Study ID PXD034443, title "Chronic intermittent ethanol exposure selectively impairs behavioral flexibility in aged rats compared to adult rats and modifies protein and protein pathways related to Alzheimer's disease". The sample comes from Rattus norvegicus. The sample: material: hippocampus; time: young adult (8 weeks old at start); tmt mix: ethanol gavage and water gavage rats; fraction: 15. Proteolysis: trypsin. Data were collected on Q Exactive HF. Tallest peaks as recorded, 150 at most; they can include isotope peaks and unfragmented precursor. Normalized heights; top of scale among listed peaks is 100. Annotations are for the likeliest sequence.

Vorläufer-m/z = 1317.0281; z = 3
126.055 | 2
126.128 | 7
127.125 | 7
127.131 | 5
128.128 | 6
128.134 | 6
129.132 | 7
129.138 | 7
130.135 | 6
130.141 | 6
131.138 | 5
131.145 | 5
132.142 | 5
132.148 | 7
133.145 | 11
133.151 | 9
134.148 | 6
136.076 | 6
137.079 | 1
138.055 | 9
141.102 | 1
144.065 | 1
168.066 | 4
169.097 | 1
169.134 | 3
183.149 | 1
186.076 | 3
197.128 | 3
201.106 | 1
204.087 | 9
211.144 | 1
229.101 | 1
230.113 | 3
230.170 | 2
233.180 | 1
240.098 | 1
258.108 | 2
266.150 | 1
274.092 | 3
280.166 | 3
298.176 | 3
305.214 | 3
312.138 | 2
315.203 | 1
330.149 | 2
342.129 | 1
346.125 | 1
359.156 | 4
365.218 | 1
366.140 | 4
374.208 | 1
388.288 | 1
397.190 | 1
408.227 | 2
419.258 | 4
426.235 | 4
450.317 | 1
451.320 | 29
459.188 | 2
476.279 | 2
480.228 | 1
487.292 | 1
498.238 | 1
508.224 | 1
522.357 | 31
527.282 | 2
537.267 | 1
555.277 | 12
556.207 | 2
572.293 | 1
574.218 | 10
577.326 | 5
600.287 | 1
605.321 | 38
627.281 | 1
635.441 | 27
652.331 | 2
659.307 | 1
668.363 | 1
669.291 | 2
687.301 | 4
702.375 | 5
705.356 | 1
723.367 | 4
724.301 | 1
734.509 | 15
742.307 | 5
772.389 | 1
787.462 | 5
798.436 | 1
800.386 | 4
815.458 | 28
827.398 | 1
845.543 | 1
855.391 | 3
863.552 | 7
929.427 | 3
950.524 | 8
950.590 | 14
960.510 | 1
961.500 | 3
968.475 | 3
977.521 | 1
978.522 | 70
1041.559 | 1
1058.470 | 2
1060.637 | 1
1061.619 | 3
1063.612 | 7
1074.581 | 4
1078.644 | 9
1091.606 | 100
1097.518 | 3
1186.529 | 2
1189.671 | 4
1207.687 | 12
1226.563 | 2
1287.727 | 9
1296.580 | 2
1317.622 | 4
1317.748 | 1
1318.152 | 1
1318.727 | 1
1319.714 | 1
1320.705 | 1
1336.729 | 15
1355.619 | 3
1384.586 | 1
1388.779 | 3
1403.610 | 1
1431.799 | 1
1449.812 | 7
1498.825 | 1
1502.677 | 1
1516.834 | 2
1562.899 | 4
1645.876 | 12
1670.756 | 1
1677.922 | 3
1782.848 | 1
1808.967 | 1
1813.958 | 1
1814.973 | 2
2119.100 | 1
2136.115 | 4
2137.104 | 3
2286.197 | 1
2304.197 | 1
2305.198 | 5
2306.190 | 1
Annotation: 451.320: y1, 522.357: y2, 635.441: y3, 734.509: y4, 863.552: y5, 950.590: y6, 1078.644: y7, 1207.687: y8, 1336.729: y9, 1449.812: y10, 1562.899: y11, 1677.922: y12, 2136.115: y16, 2304.197: y18, 419.258: b1, 476.279: b2, 605.321: b3, 702.375: b4, 815.458: b5, 978.522: b6, 1091.606: b7, 1287.727: b9, 1388.779: b10, 1516.834: b11, 1645.876: b12, 1813.958: b14, 845.543: y5-H2O, 1060.637: y7-H2O, 1061.619: y7-NH3, 1189.671: y8-H2O, 1318.727: y9-H2O, 1431.799: y10-H2O, 2286.197: y18-H2O, 798.436: b5-NH3, 960.510: b6-H2O, 961.500: b6-NH3, 1074.581: b7-NH3, 1498.825: b11-H2O, 577.326: a3, 787.462: a5, 950.524: a6, 1063.612: a7, 141.102: PA-CO internal, 169.097: PA internal, 169.134: PV-CO internal, 183.149: PL-CO internal, 197.128: PV internal, 201.106: PM-CO internal, 211.144: PL internal, 229.101: PM internal, 230.113: TQ internal, 240.098: QE-H2O internal, 258.108: QE internal, 266.150: PAP internal, 280.166: PVT-H2O internal, 298.176: PVT internal, 312.138: PMT-H2O internal, 330.149: PMT internal, 346.125: TED internal, 359.156: TQE internal, 374.208: PLY internal, 397.190: PAPM internal, 426.235: PVTQ internal, 459.188: PMTE internal, 487.292: PLYI internal, 498.238: PAPMT internal, 555.277: PVTQE internal, 574.218: PMTED internal, 627.281: PAPMTE internal, 652.331: PVTQEP internal, 687.301: PMTEDL internal, 136.076: imm. Y, 305.214: cleaved tag, 126.128: reporter, 127.125: reporter, 127.131: reporter, 128.128: reporter, 128.134: reporter, 129.132: reporter, 129.138: reporter, 130.135: reporter, 130.141: reporter, 131.138: reporter, 131.145: reporter, 132.142: reporter, 132.148: reporter, 133.145: reporter, 133.151: reporter, 134.148: reporter, 137.079: imm. Y iso1, 1814.973: b14 iso1, 2137.104: y16 iso1
Hits:
1. (+304.21)-NGEPLYIPVTQEPAPMTEDLLEEQSEVLAK(+304.21) - secure, 99%
Molecular formula: C163[13C]14H284N36[15N]4O58S
Share of listed intensity explained: 85%
Backbone bonds with an ion: 24 of 29
Order not fixed by the main ion series: P8-V9, P13-A14, P15-E18